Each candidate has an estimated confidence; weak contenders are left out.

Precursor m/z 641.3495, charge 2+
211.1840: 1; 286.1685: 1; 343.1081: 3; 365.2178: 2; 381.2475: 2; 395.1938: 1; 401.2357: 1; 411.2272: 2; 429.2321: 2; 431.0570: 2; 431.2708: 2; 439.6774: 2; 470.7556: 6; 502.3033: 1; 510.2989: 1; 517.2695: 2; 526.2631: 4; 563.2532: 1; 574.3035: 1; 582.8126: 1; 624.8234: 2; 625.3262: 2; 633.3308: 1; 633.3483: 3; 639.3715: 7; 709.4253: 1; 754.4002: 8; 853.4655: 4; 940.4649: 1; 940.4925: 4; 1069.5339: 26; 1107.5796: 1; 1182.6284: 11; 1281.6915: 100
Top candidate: VLESVDHAQKR (very high, 99%)
Error: +0.6 ppm
Matched intensity: 87%
Cleavages seen: 9 of 10
Termini: one end was not made by the enzyme
Residues whose order the peaks leave open: Q9-K10
Explained peaks: 1281.6915 is precursor, 1069.5339 is y9, 1182.6284 is y10, 754.4002 is y6, 639.3715 is y5, 470.7556 is y8 2+, 853.4655 is y7, 940.4925 is y8, 526.2631 is y9-H2O 2+, 411.2272 is b4-H2O, 429.2321 is b4, 431.2708 is y3, 625.3262 is b6-H2O, 1107.5796 is b10, 582.8126 is y10-H2O 2+, 502.3033 is y4, 510.2989 is b5-H2O

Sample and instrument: Sample: Brucella abortus. Sample details: material: cell lysate; extract: Strep-tag affinity pull-down of MpcA (MagStrep XT beads). The sample was digested using trypsin. The mass spectrometer was timsTOF Pro.